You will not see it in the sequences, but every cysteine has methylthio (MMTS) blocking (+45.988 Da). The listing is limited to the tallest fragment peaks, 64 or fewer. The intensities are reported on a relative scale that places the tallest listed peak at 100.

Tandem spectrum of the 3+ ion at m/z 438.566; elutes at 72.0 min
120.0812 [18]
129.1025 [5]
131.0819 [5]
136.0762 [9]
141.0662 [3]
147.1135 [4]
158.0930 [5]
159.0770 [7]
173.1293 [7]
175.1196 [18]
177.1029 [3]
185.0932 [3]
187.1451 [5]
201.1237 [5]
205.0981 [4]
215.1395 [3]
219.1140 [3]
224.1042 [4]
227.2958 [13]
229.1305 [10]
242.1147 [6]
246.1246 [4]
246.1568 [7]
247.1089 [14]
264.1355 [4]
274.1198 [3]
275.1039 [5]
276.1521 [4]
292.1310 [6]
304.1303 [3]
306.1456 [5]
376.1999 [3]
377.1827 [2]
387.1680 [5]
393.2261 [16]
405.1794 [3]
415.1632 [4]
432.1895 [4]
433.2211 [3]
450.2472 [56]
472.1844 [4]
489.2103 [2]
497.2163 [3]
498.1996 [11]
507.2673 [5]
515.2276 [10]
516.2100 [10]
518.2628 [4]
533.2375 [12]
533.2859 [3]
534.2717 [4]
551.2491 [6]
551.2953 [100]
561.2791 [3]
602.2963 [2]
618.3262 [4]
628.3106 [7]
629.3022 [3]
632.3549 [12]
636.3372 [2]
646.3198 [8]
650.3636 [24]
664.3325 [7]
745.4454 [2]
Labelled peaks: 551.2953 is y5, 450.2472 is y4, 650.3636 is y6, 120.0812 is imm(F), 175.1196 is y1, 393.2261 is y3, 632.3549 is y6-H2O, 533.2375 is b5-H2O, 229.1305 is y2-NH3, 136.0762 is imm(Y), 646.3198 is b6-H2O, 246.1568 is y2, 173.1293 is VT-CO internal, 664.3325 is b6, 159.0770 is GT internal, 292.1310 is b2, 551.2491 is b5, 131.0819 is GT-CO internal, 306.1456 is TGF internal, 158.0930 is y1-NH3, 187.1451 is TL-CO internal, 275.1039 is b2-NH3, 201.1237 is VT internal, 276.1521 is y5 2+, 432.1895 is b4-H2O, 534.2717 is y5-NH3, 205.0981 is GF internal, 264.1355 is a2, 215.1395 is TL internal, 177.1029 is GF-CO internal, 219.1140 is FA internal, 376.1999 is y3-NH3, 533.2859 is y5-H2O, 141.0662 is GT-H2O internal, 274.1198 is b2-H2O, 433.2211 is y4-NH3, 745.4454 is y7-H2O, 636.3372 is a6, 377.1827 is TGFA internal
Top candidate: QYGTTLVTGFAR
ID confidence: 99%
Chemical formula: C59H92N16O18
Calculated monoisotopic mass: 1312.6776 Da
Share of listed intensity explained: 75%
Backbone bonds with an ion: 8 of 11
Order not fixed by the main ion series: Q1-Y2, G3-T5

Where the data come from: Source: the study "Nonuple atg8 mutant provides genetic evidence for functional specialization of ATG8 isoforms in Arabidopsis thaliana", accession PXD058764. This one is from Arabidopsis thaliana. Experimental condition: strain: Col-0; material: seedlings, 7-day-old; extract: streptavidin pull-down of biotinylated proteins, on-bead trypsin digest. Protease: trypsin. Run on Orbitrap Exploris 480, fragmented with HCD.